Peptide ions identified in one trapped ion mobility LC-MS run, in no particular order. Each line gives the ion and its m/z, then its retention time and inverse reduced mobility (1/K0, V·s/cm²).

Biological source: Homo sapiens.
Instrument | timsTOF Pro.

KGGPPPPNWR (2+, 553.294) RT 21.3 min; 1/K0 = 0.845
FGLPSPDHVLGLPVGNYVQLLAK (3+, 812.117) RT 101.4 min; 1/K0 = 0.975
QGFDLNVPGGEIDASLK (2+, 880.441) RT 75.0 min; 1/K0 = 1.119
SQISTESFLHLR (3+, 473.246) RT 55.5 min; 1/K0 = 0.795
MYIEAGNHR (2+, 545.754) RT 19.9 min; 1/K0 = 0.869
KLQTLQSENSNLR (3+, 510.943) RT 27.0 min; 1/K0 = 0.803
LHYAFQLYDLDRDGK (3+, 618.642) RT 58.3 min; 1/K0 = 0.890
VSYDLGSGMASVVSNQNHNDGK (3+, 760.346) RT 53.3 min; 1/K0 = 0.912
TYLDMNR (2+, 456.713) RT 33.2 min; 1/K0 = 0.804
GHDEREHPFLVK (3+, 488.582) RT 20.9 min; 1/K0 = 0.809
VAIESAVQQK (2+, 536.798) RT 30.2 min; 1/K0 = 0.867
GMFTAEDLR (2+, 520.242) RT 48.2 min; 1/K0 = 0.873
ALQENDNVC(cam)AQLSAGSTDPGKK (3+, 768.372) RT 39.1 min; 1/K0 = 1.042
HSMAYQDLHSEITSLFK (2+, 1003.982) RT 70.7 min; 1/K0 = 1.199
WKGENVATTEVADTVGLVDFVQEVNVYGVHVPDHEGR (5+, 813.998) RT 95.3 min; 1/K0 = 1.030
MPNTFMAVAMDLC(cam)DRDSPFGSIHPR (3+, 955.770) RT 87.0 min; 1/K0 = 1.091
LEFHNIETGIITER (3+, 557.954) RT 59.9 min; 1/K0 = 0.812
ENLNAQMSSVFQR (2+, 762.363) RT 56.1 min; 1/K0 = 1.032
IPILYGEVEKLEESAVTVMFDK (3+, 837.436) RT 107.4 min; 1/K0 = 0.961
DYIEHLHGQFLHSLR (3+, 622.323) RT 52.8 min; 1/K0 = 0.950
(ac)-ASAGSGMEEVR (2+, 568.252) RT 36.9 min; 1/K0 = 0.923
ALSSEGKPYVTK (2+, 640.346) RT 22.2 min; 1/K0 = 0.959
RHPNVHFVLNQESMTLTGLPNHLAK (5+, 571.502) RT 57.7 min; 1/K0 = 0.907
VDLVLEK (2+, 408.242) RT 41.9 min; 1/K0 = 0.768
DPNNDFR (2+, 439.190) RT 18.2 min; 1/K0 = 0.788
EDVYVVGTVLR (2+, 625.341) RT 62.1 min; 1/K0 = 0.962
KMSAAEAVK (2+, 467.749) RT 3.9 min; 1/K0 = 0.829
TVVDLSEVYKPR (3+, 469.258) RT 51.9 min; 1/K0 = 0.835
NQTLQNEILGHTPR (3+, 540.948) RT 46.4 min; 1/K0 = 0.844
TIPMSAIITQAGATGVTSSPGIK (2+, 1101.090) RT 68.7 min; 1/K0 = 1.250
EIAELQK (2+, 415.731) RT 26.2 min; 1/K0 = 0.775
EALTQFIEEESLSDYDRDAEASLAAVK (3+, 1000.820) RT 90.2 min; 1/K0 = 1.194
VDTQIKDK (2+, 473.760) RT 8.0 min; 1/K0 = 0.830
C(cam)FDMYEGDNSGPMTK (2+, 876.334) RT 48.9 min; 1/K0 = 1.069
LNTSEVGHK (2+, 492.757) RT 8.3 min; 1/K0 = 0.822
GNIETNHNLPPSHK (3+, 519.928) RT 18.5 min; 1/K0 = 0.807
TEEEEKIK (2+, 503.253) RT 0.3 min; 1/K0 = 0.828
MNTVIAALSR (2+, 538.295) RT 53.0 min; 1/K0 = 0.860
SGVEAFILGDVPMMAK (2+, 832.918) RT 91.4 min; 1/K0 = 1.069
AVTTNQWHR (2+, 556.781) RT 18.5 min; 1/K0 = 0.880
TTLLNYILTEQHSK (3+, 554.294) RT 68.6 min; 1/K0 = 0.840
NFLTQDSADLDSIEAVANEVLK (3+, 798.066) RT 106.0 min; 1/K0 = 1.047
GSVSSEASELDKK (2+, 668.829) RT 23.3 min; 1/K0 = 0.978
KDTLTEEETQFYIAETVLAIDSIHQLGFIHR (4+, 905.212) RT 105.9 min; 1/K0 = 1.088
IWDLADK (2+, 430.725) RT 45.3 min; 1/K0 = 0.807
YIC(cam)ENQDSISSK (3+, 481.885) RT 21.9 min; 1/K0 = 0.770
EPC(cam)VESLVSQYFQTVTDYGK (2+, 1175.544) RT 102.7 min; 1/K0 = 1.242
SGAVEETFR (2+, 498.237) RT 28.1 min; 1/K0 = 0.826
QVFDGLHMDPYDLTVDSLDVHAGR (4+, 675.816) RT 83.9 min; 1/K0 = 0.985
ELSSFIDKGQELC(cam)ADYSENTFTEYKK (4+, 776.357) RT 68.0 min; 1/K0 = 1.009
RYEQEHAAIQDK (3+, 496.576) RT 14.1 min; 1/K0 = 0.800
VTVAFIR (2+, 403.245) RT 47.4 min; 1/K0 = 0.770
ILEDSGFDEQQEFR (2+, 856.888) RT 55.4 min; 1/K0 = 1.067
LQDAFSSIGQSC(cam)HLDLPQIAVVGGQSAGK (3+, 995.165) RT 81.3 min; 1/K0 = 1.057
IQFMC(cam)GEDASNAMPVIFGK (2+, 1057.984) RT 84.2 min; 1/K0 = 1.233
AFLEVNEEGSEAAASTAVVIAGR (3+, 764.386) RT 74.5 min; 1/K0 = 1.065
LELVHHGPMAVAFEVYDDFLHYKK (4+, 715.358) RT 88.8 min; 1/K0 = 0.932
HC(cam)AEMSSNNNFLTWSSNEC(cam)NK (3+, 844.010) RT 51.0 min; 1/K0 = 0.955